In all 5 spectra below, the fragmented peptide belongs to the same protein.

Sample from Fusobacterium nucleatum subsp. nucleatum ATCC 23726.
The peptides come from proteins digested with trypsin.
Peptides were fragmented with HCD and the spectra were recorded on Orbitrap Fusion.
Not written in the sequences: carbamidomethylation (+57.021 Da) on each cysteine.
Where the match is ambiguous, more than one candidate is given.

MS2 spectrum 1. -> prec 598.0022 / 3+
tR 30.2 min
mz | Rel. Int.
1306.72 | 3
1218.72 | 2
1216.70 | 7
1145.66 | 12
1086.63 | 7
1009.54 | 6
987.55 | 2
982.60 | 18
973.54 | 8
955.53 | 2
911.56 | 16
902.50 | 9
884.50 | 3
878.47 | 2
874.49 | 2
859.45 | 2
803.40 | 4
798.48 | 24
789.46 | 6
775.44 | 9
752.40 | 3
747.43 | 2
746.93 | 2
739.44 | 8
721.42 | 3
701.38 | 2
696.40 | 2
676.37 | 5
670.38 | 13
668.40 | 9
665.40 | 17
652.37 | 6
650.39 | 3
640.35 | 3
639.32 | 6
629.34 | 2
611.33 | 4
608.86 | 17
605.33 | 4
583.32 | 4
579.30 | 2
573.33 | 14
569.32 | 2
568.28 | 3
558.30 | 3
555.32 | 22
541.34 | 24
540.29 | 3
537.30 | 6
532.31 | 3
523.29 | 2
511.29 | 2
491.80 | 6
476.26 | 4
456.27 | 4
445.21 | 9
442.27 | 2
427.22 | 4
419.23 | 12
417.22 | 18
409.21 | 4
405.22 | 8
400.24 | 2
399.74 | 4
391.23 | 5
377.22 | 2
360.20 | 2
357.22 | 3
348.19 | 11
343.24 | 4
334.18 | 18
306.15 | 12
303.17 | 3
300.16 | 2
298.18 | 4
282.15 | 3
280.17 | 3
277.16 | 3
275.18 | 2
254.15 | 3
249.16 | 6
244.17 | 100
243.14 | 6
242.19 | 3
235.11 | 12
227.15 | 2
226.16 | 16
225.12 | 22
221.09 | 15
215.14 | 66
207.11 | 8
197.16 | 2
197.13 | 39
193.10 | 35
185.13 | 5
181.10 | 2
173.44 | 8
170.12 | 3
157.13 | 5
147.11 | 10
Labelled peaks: 147.11 [y1 +K]; 244.17 [y2 +P]; 343.24 [y3 +V]; 541.34 [y5 +PT]; 670.38 [y6 +E]; 798.48 [y7 +K]; 399.74 [y7^2]; 911.56 [y8 +I]; 982.60 [y9 +A]; 491.80 [y9^2]; 1145.66 [y10 +Y]; 573.33 [y10^2]; 1216.70 [y11 +A]; 608.86 [y11^2]; 665.40 [y12^2 +L]; 746.93 [y13^2 +Y]; 775.44 [y14^2 +G]; 243.14 [b2 +EL]; 300.16 [b3 +G]; 226.16 [y2-18]; 652.37 [y6-18]; 391.23 [y7-17^2]; 225.12 [b2-18]; 282.15 [b3-18]; 445.21 [b4-18]; 558.30 [b5-18]; 629.34 [b6-18]; 215.14 [a2]; 157.13 [internal-LA-28]; 185.13 [internal-LA]; 193.10 [internal-GY-28]; 197.13 [internal-VP]; 207.11 [internal-AY-28]; 221.09 [internal-GY]; 235.11 [internal-AY]; 242.19 [internal-IK]; 249.16 [internal-YL-28]; 277.16 [internal-YL]; 280.17 [internal-PTV-18]; 298.18 [internal-PTV]; 306.15 [internal-AYA]; 334.18 [internal-LGY]; 348.19 [internal-YLA]; 405.22 [internal-GYLA]; 419.23 [internal-LAYA]; 427.22 [internal-EPTV]; 442.27 [internal-AIKE]; 747.43 [y13^2 M+1]
Candidates, best first: {"ELGYLAYAIKEPTVPK": "confident, 99%"}

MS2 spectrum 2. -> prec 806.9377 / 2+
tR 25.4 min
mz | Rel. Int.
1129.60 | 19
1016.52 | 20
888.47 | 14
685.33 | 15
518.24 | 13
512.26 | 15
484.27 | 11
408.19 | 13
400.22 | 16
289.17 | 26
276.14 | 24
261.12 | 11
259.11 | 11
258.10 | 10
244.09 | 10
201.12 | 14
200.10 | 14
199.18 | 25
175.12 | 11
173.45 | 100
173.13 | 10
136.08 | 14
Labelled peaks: 175.12 [y1 +R]; 289.17 [y2 +N]; 518.24 [y4 +ND]; 888.47 [y7 +ELK]; 1016.52 [y8 +Q]; 1129.60 [y9 +L]; 484.27 [b4]; 685.33 [y11-17^2]; 199.18 [a2]
Candidates, best first: {"IIQELQELKNDNR": "confident, 99%"}

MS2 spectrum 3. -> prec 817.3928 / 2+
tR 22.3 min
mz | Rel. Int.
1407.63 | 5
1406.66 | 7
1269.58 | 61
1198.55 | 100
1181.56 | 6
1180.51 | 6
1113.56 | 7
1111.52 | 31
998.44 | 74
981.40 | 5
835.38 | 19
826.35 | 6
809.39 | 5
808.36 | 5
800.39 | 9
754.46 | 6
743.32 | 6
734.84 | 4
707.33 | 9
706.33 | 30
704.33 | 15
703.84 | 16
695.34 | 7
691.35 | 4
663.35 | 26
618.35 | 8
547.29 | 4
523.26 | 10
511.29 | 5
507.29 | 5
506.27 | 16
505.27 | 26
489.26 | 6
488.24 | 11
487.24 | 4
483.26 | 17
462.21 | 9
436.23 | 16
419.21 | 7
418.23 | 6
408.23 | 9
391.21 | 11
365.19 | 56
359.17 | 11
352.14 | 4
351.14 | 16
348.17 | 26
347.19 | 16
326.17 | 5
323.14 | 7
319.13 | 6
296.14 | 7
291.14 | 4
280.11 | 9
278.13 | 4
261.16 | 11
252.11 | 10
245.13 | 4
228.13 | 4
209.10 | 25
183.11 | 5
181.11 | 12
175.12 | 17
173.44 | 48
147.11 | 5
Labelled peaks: 175.12 [y1 +R]; 706.33 [y6]; 835.38 [y7 +E]; 998.44 [y8 +Y]; 1111.52 [y9 +I]; 1198.55 [y10 +S]; 1269.58 [y11 +A]; 1406.66 [y12 +H]; 703.84 [y12^2]; 228.13 [b2 +LN]; 365.19 [b3 +H]; 436.23 [b4 +A]; 523.26 [b5 +S]; 359.17 [y3-17]; 981.40 [y8-17]; 347.19 [b3-18]; 348.17 [b3-17]; 418.23 [b4-18]; 419.21 [b4-17]; 618.35 [b6-18]; 391.21 [b7-18^2]; 408.23 [a4]; 181.11 [internal-HA-28]; 209.10 [internal-HA]; 252.11 [internal-NH]; 296.14 [internal-HAS]
Candidates, best first: {"LNHASIYEGCINSR": "confident, 99%"}

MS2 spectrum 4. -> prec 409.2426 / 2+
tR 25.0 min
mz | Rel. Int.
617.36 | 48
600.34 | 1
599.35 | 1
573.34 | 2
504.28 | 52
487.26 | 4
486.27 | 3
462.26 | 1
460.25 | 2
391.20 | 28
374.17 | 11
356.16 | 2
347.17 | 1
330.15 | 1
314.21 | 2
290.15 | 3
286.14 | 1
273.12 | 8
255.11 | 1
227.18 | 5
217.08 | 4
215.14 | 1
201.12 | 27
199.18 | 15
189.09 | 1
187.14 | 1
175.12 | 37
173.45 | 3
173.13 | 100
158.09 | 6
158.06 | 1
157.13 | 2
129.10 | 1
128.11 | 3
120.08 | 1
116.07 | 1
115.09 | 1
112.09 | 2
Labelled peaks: 175.12 [y1 +R]; 290.15 [y2 +D]; 391.20 [y3 +T]; 504.28 [y4 +I]; 617.36 [y5 +I]; 201.12 [b2 +SL]; 314.21 [b3 +I]; 158.09 [y1-17]; 273.12 [y2-17]; 374.17 [y3-17]; 486.27 [y4-18]; 599.35 [y5-18]; 600.34 [y5-17]; 173.13 [a2]; 187.14 [internal-IT-28]; 189.09 [internal-TD-28]; 199.18 [internal-LI-28]; 215.14 [internal-IT]; 217.08 [internal-TD]; 227.18 [internal-LI]; 112.09 [imm(R-17)]
Candidates, best first: {"SLIITDR": "confident, 99%"}

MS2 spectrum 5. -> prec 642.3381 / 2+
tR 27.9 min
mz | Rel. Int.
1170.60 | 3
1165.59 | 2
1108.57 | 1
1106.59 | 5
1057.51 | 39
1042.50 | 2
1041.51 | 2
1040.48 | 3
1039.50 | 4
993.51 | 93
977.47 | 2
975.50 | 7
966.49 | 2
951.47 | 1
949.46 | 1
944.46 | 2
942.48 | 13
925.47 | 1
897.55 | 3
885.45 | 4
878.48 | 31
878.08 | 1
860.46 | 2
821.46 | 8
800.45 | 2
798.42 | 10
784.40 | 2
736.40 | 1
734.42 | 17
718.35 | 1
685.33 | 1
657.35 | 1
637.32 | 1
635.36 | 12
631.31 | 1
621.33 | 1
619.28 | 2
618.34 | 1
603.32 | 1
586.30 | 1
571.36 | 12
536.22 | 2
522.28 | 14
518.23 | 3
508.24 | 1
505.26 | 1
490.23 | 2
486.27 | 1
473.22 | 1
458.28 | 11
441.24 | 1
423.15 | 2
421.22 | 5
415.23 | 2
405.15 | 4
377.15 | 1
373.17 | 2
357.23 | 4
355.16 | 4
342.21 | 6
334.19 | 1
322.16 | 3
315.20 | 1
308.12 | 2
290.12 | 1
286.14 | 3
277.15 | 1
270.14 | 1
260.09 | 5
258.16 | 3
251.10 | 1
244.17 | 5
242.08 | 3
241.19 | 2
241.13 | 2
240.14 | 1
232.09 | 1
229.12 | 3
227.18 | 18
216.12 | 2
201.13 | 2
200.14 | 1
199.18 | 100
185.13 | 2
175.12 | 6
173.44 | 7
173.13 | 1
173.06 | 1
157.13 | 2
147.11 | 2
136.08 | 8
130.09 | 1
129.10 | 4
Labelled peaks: 175.12 [y1 +R]; 322.16 [y2 +M(ox)]; 421.22 [y3 +V]; 522.28 [y4 +T]; 635.36 [y5 +L]; 798.42 [y6 +Y]; 885.45 [y7 +S]; 942.48 [y8 +G]; 1057.51 [y9 +D]; 1170.60 [y10 +I]; 227.18 [b2 +LI]; 342.21 [b3 +D]; 357.23 [y3-64]; 458.28 [y4-64]; 571.36 [y5-64]; 618.34 [y5-17]; 734.42 [y6-64]; 821.46 [y7-64]; 878.48 [y8-64]; 993.51 [y9-64]; 1039.50 [y9-18]; 1040.48 [y9-17]; 1106.59 [y10-64]; 631.31 [b6-18]; 199.18 [a2]; 173.06 [internal-DG]; 229.12 [internal-ID]; 242.08 [internal-DGS-18]; 251.10 [internal-SY]; 260.09 [internal-DGS]; 286.14 [internal-IDG]; 373.17 [internal-IDGS]; 136.08 [imm(Y)]
Candidates, best first: {"LIDGSYLTVM(ox)R": "confident, 99%"}

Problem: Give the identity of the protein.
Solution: 8-amino-7-oxononanoate synthase (bioF, D5RDM5).

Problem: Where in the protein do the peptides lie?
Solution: IIQELQELKNDNR (6-18), LIDGSYLTVMR (68-78), SLIITDR (113-119), LNHASIYEGCINSR (120-133), ELGYLAYAIKEPTVPK (327-342).

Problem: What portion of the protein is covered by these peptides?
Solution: Residues covered: 61; residues in the protein: 377; coverage: 16%.